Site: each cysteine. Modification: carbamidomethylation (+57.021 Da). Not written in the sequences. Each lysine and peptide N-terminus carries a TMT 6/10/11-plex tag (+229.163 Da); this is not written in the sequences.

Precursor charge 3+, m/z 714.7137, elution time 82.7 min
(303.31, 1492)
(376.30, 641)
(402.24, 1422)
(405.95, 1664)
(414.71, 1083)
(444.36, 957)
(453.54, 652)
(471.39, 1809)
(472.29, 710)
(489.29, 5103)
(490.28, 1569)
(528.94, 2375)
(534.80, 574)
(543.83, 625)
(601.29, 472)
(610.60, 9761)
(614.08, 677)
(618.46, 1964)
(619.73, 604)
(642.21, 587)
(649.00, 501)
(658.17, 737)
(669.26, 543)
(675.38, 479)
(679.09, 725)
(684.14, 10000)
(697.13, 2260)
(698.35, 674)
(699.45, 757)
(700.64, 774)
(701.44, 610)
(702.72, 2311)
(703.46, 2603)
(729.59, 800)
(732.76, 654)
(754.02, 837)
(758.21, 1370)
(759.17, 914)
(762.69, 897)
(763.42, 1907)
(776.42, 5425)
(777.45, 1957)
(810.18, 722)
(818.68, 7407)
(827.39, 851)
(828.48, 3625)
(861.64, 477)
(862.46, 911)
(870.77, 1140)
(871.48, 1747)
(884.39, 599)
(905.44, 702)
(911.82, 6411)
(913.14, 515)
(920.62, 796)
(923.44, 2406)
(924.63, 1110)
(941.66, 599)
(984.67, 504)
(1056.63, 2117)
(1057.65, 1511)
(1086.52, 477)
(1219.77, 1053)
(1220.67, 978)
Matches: {"LTPTSVLDYFGTESVQR": "very strong"}
Mods: only the fixed ones
Chemical formula: C93[13C]4H153N22[15N]O31
Calculated monoisotopic mass: 2141.1207 Da
Precursor mass error: -0.7 ppm
Matched intensity: 74%
Backbone bonds with an ion: 12 of 16
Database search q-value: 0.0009
Measured neutral mass: 2141.119 Da
Order not shown by the fragments: L1-T2, P3-S5, G11-T12
Peak annotations: {"303.31": "y2+", "402.24": "y3+", "444.36": "b2+", "471.39": "b7++ or y4-H2O+", "489.29": "y4+", "490.28": "y4+ iso1", "528.94": "b8++", "534.80": "y9-H2O++", "543.83": "y9++", "610.60": "b9++", "618.46": "y5+", "649.00": "y11-H2O++", "684.14": "b10++", "703.46": "b11-H2O++", "729.59": "b5+", "754.02": "b12-H2O++", "776.42": "y7+", "777.45": "y7+ iso1", "818.68": "b13-H2O++", "827.39": "b13++", "828.48": "b6+", "905.44": "y8-H2O+", "911.82": "b15-H2O++", "920.62": "b15++", "923.44": "y8+", "924.63": "y8+ iso1", "941.66": "b7+", "984.67": "b16++", "1056.63": "b8+", "1057.65": "b8+ iso1", "1086.52": "y9+", "1219.77": "b9+", "1220.67": "b9+ iso1"}

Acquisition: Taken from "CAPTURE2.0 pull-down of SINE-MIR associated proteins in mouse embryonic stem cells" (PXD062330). Sample species: Mus musculus. Recorded for this sample: strain: embryonic stem cells; material: cells; extract: CAPTURE2.0 biotin pull-down (biotinylated dCas9 with MIR-targeting sgRNAs). Digestion: trypsin. Recorded with CID fragmentation (instrument: Orbitrap Eclipse). Fragment masses are of low resolution, good to about 0.5 m/z.